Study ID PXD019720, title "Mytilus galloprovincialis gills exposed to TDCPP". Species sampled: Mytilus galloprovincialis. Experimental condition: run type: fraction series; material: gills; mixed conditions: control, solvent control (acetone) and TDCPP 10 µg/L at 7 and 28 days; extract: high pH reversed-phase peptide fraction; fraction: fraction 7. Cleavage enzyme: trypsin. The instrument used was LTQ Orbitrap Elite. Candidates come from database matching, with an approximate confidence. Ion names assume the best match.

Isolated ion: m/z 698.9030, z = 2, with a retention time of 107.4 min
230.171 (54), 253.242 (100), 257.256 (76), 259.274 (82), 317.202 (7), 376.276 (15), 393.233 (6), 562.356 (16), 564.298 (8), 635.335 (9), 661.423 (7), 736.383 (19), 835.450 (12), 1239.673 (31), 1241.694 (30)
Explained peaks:
230.171	whole tag
376.276	y1
393.233	b1
562.356	y2
564.298	b3
635.335	b4
661.423	y3
736.383	b5
835.450	b6
Top hit: (+229.16)-YGNATVWK(+229.16)
P(correct): 0.99
Modifications: a TMT 6/10/11-plex tag on the N-terminus and a TMT 6/10/11-plex tag on K8; Theoretical neutral mass: 1395.7916 Da; Precursor mass error: -0.1 ppm; Matched intensity: 31%; Cleavages seen: 6 of 7; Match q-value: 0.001; Protein match: Serine/threonine-protein phosphatase (MGAL_10B063881, A0A8B6HGT0); Species: Mytilus galloprovincialis; Neutral mass: 1395.791 Da; Order not shown by the fragments: G2-N3